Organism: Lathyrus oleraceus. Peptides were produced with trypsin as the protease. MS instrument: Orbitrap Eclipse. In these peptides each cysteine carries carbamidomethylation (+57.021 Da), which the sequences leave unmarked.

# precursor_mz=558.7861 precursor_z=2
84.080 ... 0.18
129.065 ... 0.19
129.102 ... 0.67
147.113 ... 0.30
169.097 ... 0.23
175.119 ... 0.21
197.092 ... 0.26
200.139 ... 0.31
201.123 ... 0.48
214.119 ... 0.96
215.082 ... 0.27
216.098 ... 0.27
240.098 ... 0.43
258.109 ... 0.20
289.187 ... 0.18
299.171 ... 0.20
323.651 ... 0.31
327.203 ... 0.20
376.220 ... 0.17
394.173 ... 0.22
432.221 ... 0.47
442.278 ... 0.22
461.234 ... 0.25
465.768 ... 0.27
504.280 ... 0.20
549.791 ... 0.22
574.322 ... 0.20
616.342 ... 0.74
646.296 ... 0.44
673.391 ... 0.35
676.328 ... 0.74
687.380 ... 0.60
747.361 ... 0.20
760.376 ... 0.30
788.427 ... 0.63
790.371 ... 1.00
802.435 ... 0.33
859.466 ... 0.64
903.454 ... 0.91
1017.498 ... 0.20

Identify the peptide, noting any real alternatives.
VNLNGDQTQK
Match probability: 99%
Competing matches: -

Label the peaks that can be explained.
790.37 y7, 214.12 b2, 903.45 y8, 676.33 y6, 129.10 y1-H2O, 147.11 y1, 197.09 b2-NH3, 504.28 y4, 1017.50 y9, 327.20 b3, 84.08 imm K-NH3, 376.22 y3

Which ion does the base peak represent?
At m/z 790.371 the ion is y7, which denotes the last 7 residues (NGDQTQK), charge 1+.

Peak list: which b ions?
b2 and b3.

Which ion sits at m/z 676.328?
Peak m/z 676.328 -> y6: the last 6 residues (GDQTQK), charge 1+.